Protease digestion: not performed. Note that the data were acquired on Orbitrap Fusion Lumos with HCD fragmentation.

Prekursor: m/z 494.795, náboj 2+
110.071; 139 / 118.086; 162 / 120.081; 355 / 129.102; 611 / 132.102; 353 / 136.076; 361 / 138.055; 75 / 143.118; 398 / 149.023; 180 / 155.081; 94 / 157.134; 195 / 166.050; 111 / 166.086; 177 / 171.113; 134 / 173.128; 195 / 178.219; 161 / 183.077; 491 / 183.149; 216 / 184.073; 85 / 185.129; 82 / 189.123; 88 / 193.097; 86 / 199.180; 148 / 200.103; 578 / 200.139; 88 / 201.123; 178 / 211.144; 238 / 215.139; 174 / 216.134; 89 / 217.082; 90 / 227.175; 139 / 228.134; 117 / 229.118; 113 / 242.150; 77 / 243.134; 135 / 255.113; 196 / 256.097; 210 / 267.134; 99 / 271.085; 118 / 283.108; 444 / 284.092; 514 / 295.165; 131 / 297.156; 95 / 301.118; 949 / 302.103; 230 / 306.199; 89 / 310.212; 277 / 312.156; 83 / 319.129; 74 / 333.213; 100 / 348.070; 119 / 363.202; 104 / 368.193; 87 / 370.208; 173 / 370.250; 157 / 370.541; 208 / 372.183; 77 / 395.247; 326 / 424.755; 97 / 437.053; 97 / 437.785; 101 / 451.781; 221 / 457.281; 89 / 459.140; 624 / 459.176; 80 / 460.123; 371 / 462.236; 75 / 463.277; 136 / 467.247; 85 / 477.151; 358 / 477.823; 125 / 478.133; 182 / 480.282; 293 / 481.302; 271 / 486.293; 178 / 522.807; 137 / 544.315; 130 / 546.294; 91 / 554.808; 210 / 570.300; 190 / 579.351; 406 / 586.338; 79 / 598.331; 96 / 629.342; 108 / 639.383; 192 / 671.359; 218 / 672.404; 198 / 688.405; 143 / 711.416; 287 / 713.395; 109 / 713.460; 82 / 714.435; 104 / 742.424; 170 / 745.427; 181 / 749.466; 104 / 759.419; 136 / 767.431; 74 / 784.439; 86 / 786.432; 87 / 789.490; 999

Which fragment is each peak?
y(1) = 118.086, y(3) = 333.213, y(4) = 480.282, y(5) = 579.351, y(7) = 789.490, y(7)^2+ = 395.247, b(2) = 200.103, b(3) = 297.156, b(2)-NH3 = 183.077, Imm-F = 120.081

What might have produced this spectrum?
  AQPLVFSKV | 0.99

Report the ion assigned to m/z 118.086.
The peak at m/z 118.086 comes from y(1), that is, the last residue (V), charge 1+.